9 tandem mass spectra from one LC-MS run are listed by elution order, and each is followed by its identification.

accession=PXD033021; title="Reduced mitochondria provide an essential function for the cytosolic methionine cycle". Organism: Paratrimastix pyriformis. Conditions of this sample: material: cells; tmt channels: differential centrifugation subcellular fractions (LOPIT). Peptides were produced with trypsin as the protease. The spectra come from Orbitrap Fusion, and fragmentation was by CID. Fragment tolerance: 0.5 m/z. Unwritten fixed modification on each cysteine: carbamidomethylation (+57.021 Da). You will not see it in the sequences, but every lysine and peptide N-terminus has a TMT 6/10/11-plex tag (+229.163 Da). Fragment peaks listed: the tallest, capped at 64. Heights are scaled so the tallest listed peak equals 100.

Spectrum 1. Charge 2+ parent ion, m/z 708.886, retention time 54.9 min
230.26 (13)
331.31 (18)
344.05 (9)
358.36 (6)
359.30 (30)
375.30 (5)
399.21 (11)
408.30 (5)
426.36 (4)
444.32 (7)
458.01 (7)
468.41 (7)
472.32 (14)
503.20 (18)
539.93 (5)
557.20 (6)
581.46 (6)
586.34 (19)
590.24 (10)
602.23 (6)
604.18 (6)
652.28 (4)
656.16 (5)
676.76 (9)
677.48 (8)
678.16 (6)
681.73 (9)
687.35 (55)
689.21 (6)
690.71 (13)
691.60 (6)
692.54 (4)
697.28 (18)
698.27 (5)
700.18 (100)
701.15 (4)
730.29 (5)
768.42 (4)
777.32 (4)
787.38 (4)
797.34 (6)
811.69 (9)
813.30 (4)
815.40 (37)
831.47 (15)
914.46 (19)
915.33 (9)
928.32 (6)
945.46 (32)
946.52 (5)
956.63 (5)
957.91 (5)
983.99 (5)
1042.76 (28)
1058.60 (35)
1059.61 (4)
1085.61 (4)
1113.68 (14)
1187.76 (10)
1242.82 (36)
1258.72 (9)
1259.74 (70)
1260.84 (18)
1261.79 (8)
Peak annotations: 375.30 y(3); 503.20 y(4); 602.23 y(5); 730.29 y(6); 831.47 y(7); 945.46 y(8); 1058.60 y(9); 359.30 b(1); 472.32 b(2); 586.34 b(3); 687.35 b(4); 815.40 b(5); 914.46 b(6); 1042.76 b(7); 1113.68 b(8); 1242.82 b(9); 813.30 y(7)-H2O; 797.34 b(5)-H2O; 331.31 a(1); 444.32 a(2); 787.38 a(5); 1085.61 a(8); 700.18 precursor-H2O 2+; 915.33 b(6) iso1; 946.52 y(8) iso1; 1059.61 y(9) iso1
Sequence: ELNTQVQAER (0.99)

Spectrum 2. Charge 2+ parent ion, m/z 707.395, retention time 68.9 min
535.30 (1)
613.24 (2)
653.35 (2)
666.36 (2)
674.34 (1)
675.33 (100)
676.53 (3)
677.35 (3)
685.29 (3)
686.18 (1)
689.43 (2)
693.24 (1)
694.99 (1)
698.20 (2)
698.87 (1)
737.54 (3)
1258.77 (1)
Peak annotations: 737.54 b(5); 698.20 precursor-H2O 2+
Sequence: TGFTTPM[Oxidation]GK (0.90)

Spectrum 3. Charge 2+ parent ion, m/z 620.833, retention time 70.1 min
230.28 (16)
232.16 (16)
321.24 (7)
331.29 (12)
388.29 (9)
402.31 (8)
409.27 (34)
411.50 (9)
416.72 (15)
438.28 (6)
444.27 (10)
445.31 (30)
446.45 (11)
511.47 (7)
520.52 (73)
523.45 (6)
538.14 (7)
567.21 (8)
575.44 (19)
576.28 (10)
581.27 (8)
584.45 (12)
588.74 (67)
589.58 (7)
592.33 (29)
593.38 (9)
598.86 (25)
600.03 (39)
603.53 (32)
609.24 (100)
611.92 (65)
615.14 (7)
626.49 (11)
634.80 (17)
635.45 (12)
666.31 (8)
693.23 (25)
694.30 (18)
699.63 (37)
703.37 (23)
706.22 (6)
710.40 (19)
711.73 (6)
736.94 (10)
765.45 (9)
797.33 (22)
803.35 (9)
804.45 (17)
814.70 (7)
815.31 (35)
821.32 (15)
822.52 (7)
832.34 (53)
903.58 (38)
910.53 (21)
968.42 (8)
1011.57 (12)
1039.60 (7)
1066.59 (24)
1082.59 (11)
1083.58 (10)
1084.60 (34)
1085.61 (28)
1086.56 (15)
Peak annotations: 409.27 y(3); 538.14 y(4); 666.31 y(5); 797.33 y(6); 910.53 y(7); 331.29 b(1); 444.27 b(2); 575.44 b(3); 703.37 b(4); 832.34 b(5); 903.58 b(6); 1066.59 b(7); 321.24 y(2)-NH3; 611.92 precursor-H2O 2+
Sequence: TLMQEAYR (0.99)

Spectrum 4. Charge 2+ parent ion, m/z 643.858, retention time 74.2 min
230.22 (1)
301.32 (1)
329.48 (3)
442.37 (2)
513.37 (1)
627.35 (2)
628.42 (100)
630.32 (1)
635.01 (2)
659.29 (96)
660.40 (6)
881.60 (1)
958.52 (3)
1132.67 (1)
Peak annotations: 659.29 y(6); 958.52 y(9); 329.48 b(1); 442.37 b(2); 513.37 b(3); 628.42 b(4); 881.60 b(7); 301.32 a(1); 660.40 y(6) iso1
Sequence: VLADPGVACR (0.99)

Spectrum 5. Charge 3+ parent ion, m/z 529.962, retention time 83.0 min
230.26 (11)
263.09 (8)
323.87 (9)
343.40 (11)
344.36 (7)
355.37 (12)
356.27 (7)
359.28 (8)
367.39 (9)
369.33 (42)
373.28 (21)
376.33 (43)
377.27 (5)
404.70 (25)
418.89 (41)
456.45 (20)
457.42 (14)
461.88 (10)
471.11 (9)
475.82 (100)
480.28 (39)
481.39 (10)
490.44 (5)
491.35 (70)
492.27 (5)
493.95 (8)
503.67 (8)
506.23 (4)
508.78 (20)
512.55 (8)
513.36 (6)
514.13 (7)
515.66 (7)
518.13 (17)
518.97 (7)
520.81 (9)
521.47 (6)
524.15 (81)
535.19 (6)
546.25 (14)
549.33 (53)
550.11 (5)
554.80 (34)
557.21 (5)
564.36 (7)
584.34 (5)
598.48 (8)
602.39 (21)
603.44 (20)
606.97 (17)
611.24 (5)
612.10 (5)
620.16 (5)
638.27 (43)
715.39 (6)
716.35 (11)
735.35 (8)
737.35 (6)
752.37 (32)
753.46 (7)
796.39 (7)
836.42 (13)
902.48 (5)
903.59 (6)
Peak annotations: 376.33 y(1); 491.35 y(2); 638.27 y(3); 752.37 y(4); 506.23 y(6) 2+; 554.80 y(7) 2+; 611.24 y(8) 2+; 480.28 b(2); 737.35 b(4); 369.33 b(4) 2+; 836.42 b(5); 418.89 b(5) 2+; 475.82 b(6) 2+; 606.97 b(8) 2+; 359.28 y(1)-NH3; 735.35 y(4)-NH3; 602.39 y(8)-H2O 2+; 549.33 a(3) or b(7) 2+; 524.15 precursor-H2O 3+; 377.27 y(1) iso1; 481.39 b(2) iso1; 492.27 y(2) iso1; 753.46 y(4) iso1
Sequence: HLPCVNFDK (0.99)

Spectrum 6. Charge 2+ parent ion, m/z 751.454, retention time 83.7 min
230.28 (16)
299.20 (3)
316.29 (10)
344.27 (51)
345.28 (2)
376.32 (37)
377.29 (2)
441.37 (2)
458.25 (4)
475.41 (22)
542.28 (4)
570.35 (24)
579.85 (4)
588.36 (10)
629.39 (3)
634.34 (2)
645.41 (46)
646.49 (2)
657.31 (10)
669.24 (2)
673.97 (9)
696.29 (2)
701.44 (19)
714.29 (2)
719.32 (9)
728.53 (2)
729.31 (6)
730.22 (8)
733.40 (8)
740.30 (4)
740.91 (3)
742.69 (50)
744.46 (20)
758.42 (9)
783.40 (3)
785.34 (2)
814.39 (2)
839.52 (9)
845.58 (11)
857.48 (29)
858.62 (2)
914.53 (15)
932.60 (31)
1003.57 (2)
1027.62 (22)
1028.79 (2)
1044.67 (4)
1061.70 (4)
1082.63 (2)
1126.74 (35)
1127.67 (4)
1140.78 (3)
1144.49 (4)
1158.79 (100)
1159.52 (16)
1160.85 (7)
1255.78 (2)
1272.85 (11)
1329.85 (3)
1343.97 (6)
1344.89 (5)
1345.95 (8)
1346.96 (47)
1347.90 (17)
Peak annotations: 376.32 y(1); 475.41 y(2); 588.36 y(3); 645.41 y(4); 744.46 y(5); 845.58 y(6); 932.60 y(7); 1061.70 y(8); 1158.79 y(9); 579.85 y(9) 2+; 344.27 b(1); 441.37 b(2); 570.35 b(3); 657.31 b(4); 758.42 b(5); 857.48 b(6); 914.53 b(7); 1027.62 b(8); 1126.74 b(9); 1044.67 y(8)-NH3; 1140.78 y(9)-H2O; 839.52 b(6)-H2O; 316.29 a(1); 542.28 a(3); 629.39 a(4); 742.69 precursor-H2O 2+; 377.29 y(1) iso1; 646.49 y(4) iso1; 858.62 b(6) iso1; 1028.79 b(8) iso1; 1127.67 b(9) iso1
Sequence: NPESTVGLVK (0.99)

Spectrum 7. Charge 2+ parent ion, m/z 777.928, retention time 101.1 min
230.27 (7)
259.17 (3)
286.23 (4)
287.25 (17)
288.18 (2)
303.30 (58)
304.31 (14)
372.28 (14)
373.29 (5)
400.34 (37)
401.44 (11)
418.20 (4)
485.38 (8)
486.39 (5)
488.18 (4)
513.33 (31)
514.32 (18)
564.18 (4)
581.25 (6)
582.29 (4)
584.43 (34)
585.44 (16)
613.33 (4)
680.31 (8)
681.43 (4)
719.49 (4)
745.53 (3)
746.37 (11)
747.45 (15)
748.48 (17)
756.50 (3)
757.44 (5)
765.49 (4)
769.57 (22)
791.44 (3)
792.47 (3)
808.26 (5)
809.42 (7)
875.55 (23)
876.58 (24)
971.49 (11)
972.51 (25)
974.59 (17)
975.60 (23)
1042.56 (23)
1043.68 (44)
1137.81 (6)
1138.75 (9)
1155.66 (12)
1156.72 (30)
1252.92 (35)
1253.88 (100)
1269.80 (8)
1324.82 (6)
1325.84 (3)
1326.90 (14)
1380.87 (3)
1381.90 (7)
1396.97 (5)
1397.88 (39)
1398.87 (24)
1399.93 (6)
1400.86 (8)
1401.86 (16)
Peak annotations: 303.30 y(3); 418.20 y(4); 581.25 y(5); 680.31 y(6); 971.49 y(8); 1042.56 y(9); 1155.66 y(10); 287.25 b(1); 400.34 b(2); 513.33 b(3); 584.43 b(4); 747.45 b(5); 875.55 b(6); 974.59 b(7); 1137.81 b(8); 1380.87 b(11); 286.23 y(3)-NH3; 564.18 y(5)-NH3; 791.44 y(7)-NH3; 259.17 a(1); 372.28 a(2); 485.38 a(3); 719.49 a(5); 401.44 b(2) iso1; 585.44 b(4) iso1; 681.43 y(6) iso1
Sequence: GLIAYQVYDAGR (0.99)

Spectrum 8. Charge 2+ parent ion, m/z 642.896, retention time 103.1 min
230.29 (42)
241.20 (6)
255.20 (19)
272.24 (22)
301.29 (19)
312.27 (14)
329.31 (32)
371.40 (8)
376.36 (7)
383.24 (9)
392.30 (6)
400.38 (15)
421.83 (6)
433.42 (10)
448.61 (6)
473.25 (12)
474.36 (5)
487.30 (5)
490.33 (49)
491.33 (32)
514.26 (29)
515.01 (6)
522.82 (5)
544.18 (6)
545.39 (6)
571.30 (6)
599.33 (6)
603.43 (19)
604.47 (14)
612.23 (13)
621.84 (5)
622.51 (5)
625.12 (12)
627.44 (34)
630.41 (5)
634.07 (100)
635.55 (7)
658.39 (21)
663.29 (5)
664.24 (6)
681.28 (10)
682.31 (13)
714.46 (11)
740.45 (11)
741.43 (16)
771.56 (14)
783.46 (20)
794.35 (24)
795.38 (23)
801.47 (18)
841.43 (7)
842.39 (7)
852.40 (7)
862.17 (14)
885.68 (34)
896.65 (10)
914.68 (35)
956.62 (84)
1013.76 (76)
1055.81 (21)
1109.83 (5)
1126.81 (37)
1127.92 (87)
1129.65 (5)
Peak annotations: 272.24 y(2); 371.40 y(3); 571.30 y(5); 658.39 y(6); 771.56 y(7); 885.68 y(8); 956.62 y(9); 329.31 b(1); 400.38 b(2); 514.26 b(3); 627.44 b(4); 714.46 b(5); 801.47 b(6); 914.68 b(7); 1013.76 b(8); 255.20 y(2)-NH3; 783.46 b(6)-H2O; 896.65 b(7)-H2O; 301.29 a(1); 599.33 a(4); 634.07 precursor-H2O 2+
Sequence: VANISSLVPR (0.99)

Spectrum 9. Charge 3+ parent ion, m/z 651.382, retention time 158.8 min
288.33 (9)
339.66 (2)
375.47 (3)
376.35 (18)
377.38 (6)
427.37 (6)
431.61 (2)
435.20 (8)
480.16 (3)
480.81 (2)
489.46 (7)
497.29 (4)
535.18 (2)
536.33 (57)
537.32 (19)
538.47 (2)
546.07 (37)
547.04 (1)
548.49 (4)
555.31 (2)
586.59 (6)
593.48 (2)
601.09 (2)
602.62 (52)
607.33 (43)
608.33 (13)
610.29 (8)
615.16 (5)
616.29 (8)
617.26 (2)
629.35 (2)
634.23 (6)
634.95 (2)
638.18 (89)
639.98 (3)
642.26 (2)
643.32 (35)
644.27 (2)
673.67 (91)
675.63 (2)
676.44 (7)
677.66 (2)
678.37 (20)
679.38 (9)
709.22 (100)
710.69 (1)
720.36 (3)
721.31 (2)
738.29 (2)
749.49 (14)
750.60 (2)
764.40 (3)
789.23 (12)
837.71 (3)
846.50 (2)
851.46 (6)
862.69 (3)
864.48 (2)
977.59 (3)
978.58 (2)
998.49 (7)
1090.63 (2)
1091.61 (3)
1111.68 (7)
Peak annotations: 376.35 y(1); 536.33 y(2); 678.37 y(4); 720.36 b(4); 864.48 b(6); 977.59 b(7); 489.46 b(7) 2+; 1090.63 b(8); 546.07 b(8) 2+; 602.62 b(9) 2+; 638.18 b(10) 2+; 709.22 b(12) 2+; 789.23 b(13) 2+; 846.50 b(6)-H2O; 607.33 y(3) or b(3); 673.67 y(11) 2+ or b(11) 2+; 749.49 y(5) or a(5); 377.38 y(1) iso1; 537.32 y(2) iso1; 679.38 y(4) iso1; 721.31 b(4) iso1; 978.58 b(7) iso1
Sequence: TFEIGSLLLAAACK (0.99)